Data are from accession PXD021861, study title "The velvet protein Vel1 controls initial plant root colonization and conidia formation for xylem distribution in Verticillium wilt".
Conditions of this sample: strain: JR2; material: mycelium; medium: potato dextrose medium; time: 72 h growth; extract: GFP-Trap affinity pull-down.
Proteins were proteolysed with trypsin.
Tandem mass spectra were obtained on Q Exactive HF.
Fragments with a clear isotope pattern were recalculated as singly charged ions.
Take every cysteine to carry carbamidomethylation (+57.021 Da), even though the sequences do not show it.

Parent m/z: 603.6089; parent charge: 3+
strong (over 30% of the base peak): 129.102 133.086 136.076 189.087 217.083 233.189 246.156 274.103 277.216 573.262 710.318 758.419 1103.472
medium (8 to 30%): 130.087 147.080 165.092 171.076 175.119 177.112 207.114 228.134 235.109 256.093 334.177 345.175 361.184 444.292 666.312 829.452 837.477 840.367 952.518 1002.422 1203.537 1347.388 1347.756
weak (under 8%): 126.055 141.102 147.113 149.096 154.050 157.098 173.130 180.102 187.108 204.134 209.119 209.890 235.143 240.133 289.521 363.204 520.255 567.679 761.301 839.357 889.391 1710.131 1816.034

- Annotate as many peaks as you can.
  {"175.119": "y1 +R", "246.156": "y2 +A", "361.184": "y3 +D", "573.262": "y5 +PD", "710.318": "y6 +H", "839.357": "y7 +E", "1002.422": "y8 +Y", "1103.472": "y9 +T", "217.083": "b2 +SE", "274.103": "b3 +G", "256.093": "b3-H2O", "189.087": "a2", "129.102": "int(GV-CO)", "157.098": "int(GV)", "207.114": "int(AY-CO)", "228.134": "int(GVA)", "235.109": "int(AY)", "334.177": "int(VAY)", "136.076": "immonium Y"}

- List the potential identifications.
  SEGVAYVTYEHPDDAR
ID confidence: 99%
Alternative assignments: none

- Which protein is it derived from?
  Uncharacterized protein (VDGE_04215, A0A2J8DMP4), residues 150 to 165 (shared; other genes: 1).

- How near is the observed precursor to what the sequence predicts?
  The expected m/z is 603.6077, making the error +2.0 ppm.

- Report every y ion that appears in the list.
  y1, y2, y3, y5, y6, y7, y8 and y9.